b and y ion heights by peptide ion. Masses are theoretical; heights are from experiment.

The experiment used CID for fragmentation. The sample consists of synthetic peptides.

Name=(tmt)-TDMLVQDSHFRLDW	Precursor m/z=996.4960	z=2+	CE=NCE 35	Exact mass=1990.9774
m/z | int (%) | ion
--- | --- | ---
331.218 | 1 | b1
446.245 | 13 | b2
577.285 | 5 | b3
589.309 | 1 | y4
628.811 | 1 | b9^2
690.369 | 8 | b4
702.345 | 1 | b10^2
736.378 | 3 | y5
780.396 | 9 | b11^2
789.438 | 8 | b5
836.938 | 5 | b12^2
873.437 | 4 | y6
894.451 | 100 | b13^2
917.496 | 5 | b6
960.469 | 30 | y7
1032.523 | 32 | b7
1075.496 | 3 | y8
1119.555 | 3 | b8
1203.554 | 4 | y9
1256.614 | 2 | b9
1302.623 | 4 | y10
1403.683 | 1 | b10
1415.707 | 2 | y11
1546.747 | 8 | y12
1661.774 | 1 | y13

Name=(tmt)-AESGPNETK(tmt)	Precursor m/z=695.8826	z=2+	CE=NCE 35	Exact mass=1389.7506
m/z | int (%) | ion
--- | --- | ---
301.207 | 33 | b1
360.708 | 15 | y4^2
376.276 | 52 | y1
430.250 | 98 | b2
477.323 | 88 | y2
517.282 | 50 | b3
574.303 | 42 | b4
606.366 | 29 | y3
671.356 | 6 | b5
720.409 | 2 | y4
785.399 | 27 | b6
817.462 | 75 | y5
874.483 | 90 | y6
914.442 | 75 | b7
961.515 | 100 | y7
1015.489 | 38 | b8
1090.558 | 29 | y8

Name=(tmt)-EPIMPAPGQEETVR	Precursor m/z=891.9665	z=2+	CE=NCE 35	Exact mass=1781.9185
m/z | int (%) | ion
--- | --- | ---
359.213 | 56 | b1
375.235 | 3 | y3
456.266 | 9 | b2
458.230 | 3 | y8^2
504.278 | 8 | y4
542.275 | 5 | y10^2
569.350 | 36 | b3
607.795 | 4 | y11^2
633.320 | 5 | y5
700.390 | 55 | b4
712.864 | 6 | y13^2
761.379 | 4 | y6
797.443 | 4 | b5
818.400 | 4 | y7
868.480 | 35 | b6
915.453 | 28 | y8
986.490 | 6 | y9
1022.554 | 1 | b8
1083.543 | 99 | y10
1150.613 | 5 | b9
1214.583 | 23 | y11
1279.655 | 7 | b10
1327.667 | 3 | y12
1408.698 | 8 | b11
1424.720 | 100 | y13
1509.746 | 1 | b12
1608.814 | 5 | b13

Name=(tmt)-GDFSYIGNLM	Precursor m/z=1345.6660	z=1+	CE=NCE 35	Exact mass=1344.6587
m/z | int (%) | ion
--- | --- | ---
402.219 | 10 | b2
549.287 | 9 | b3
636.319 | 20 | b4
799.382 | 62 | b5
912.466 | 68 | b6
969.488 | 23 | b7
1083.531 | 78 | b8
1196.615 | 100 | b9

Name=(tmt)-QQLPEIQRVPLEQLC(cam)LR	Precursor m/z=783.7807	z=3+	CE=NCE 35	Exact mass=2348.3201
m/z | int (%) | ion
--- | --- | ---
288.203 | 1 | y2
358.229 | 11 | b1
448.234 | 2 | y3
486.287 | 24 | b2
514.781 | 3 | y8^2
561.318 | 4 | y4
564.316 | 1 | y9^2
599.371 | 35 | b3
611.859 | 22 | b8^2
642.366 | 4 | y10^2
661.393 | 15 | b9^2
689.376 | 21 | y5
696.424 | 2 | b4
706.396 | 4 | y11^2
709.919 | 3 | b10^2
762.938 | 100 | y12^2
766.462 | 10 | b11^2
818.419 | 9 | y6
825.467 | 37 | b5
827.459 | 4 | y13^2
830.983 | 39 | b12^2
875.985 | 41 | y14^2
895.012 | 30 | b13^2
931.503 | 4 | y7
932.527 | 21 | y15^2
938.551 | 14 | b6
951.554 | 17 | b14^2
996.557 | 30 | y16^2
1028.556 | 54 | y8
1031.569 | 19 | b15^2
1066.609 | 6 | b7
1088.111 | 11 | b16^2
1127.624 | 17 | y9
1321.779 | 1 | b9
1411.784 | 1 | y11

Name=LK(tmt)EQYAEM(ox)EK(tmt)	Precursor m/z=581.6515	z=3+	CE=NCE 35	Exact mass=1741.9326
m/z | int (%) | ion
--- | --- | ---
253.163 | 1 | y2^2
300.700 | 3 | b3^2
326.681 | 28 | y3^2
364.729 | 10 | b4^2
376.276 | 100 | y1
391.202 | 33 | y4^2
426.720 | 34 | y5^2
446.260 | 40 | b5^2
471.349 | 25 | b2
481.779 | 67 | b6^2
505.318 | 91 | y2
508.252 | 51 | y6^2
546.300 | 58 | b7^2
572.281 | 7 | y7^2
600.392 | 16 | b3
619.818 | 75 | b8^2
636.803 | 7 | y8^2
652.354 | 82 | y3
684.339 | 87 | b9^2
728.450 | 33 | b4
781.396 | 54 | y4
852.433 | 36 | y5
891.514 | 31 | b5
962.551 | 27 | b6
1015.497 | 6 | y6
1091.593 | 9 | b7

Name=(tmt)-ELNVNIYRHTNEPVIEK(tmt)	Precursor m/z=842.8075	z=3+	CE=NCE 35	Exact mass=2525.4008
m/z | int (%) | ion
--- | --- | ---
359.213 | 17 | b1
376.276 | 32 | y1
472.297 | 9 | b2
505.318 | 17 | y2
586.340 | 17 | b3
616.353 | 24 | b8^2
618.402 | 23 | y3
648.361 | 7 | y9^2
685.408 | 36 | b4
717.471 | 12 | y4
726.412 | 17 | y10^2
735.407 | 8 | b10^2
792.428 | 27 | b11^2
799.451 | 27 | b5
807.944 | 61 | y11^2
814.524 | 100 | y5
856.950 | 43 | b12^2
864.486 | 5 | y12^2
905.476 | 8 | b13^2
912.535 | 21 | b6
921.507 | 23 | y13^2
943.566 | 9 | y6
955.010 | 13 | b14^2
971.041 | 9 | y14^2
1011.552 | 24 | b15^2
1028.063 | 12 | y15^2
1057.609 | 9 | y7
1075.599 | 28 | b7
1084.605 | 48 | y16^2
1158.657 | 9 | y8
1231.700 | 5 | b8
1295.716 | 12 | y9
1368.759 | 3 | b9
1583.849 | 1 | b11
1712.892 | 5 | b12

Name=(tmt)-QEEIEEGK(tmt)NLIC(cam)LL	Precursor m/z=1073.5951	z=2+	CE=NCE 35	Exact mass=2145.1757
m/z | int (%) | ion
--- | --- | ---
358.229 | 3 | b1
405.217 | 1 | y3
487.271 | 7 | b2
616.314 | 16 | b3
701.385 | 8 | b8^2
729.398 | 10 | b4
745.428 | 1 | y6
758.406 | 28 | b9^2
814.948 | 65 | b10^2
830.463 | 1 | y12^2
858.441 | 18 | b5
871.490 | 100 | b11^2
951.506 | 80 | b12^2
987.483 | 21 | b6
1008.048 | 66 | b13^2
1044.505 | 4 | b7
1102.686 | 2 | y7
1159.707 | 20 | y8
1288.750 | 10 | y9
1401.763 | 4 | b8
1417.792 | 9 | y10
1515.806 | 2 | b9
1530.876 | 8 | y11
1628.890 | 2 | b10
1659.919 | 3 | y12
1741.974 | 6 | b11
1788.961 | 3 | y13

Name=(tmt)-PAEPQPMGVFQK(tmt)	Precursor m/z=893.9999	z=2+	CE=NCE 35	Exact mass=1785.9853
m/z | int (%) | ion
--- | --- | ---
376.276 | 11 | y1
398.260 | 18 | b2
504.334 | 6 | y2
518.297 | 2 | y7^2
527.303 | 71 | b3
582.326 | 1 | y8^2
624.355 | 4 | b4
630.852 | 2 | y9^2
651.403 | 24 | y3
750.471 | 5 | y4
752.414 | 28 | b5
807.493 | 15 | y5
849.467 | 2 | b6
938.533 | 2 | y6
980.507 | 5 | b7
1035.586 | 51 | y7
1037.529 | 6 | b8
1136.597 | 10 | b9
1163.644 | 2 | y8
1260.697 | 100 | y9
1283.666 | 5 | b10
1389.740 | 5 | y10
1411.724 | 7 | b11
1460.777 | 3 | y11

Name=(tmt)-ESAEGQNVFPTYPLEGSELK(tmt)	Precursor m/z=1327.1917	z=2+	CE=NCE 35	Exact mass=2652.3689
m/z | int (%) | ion
--- | --- | ---
376.276 | 1 | y1
446.245 | 3 | b2
489.360 | 6 | y2
517.282 | 3 | b3
618.402 | 4 | y3
646.325 | 12 | b4
703.346 | 4 | b5
705.434 | 2 | y4
762.456 | 19 | y5
831.405 | 13 | b6
891.498 | 7 | y6
945.448 | 34 | b7
1004.583 | 2 | y7
1044.516 | 57 | b8
1101.635 | 67 | y8
1191.584 | 88 | b9
1264.699 | 15 | y9
1288.637 | 2 | b10
1365.746 | 6 | y10
1389.685 | 8 | b11
1462.799 | 100 | y11
1552.748 | 18 | b12
1609.867 | 39 | y12
1708.936 | 6 | y13
1762.885 | 2 | b14
1822.979 | 7 | y14
1891.927 | 6 | b15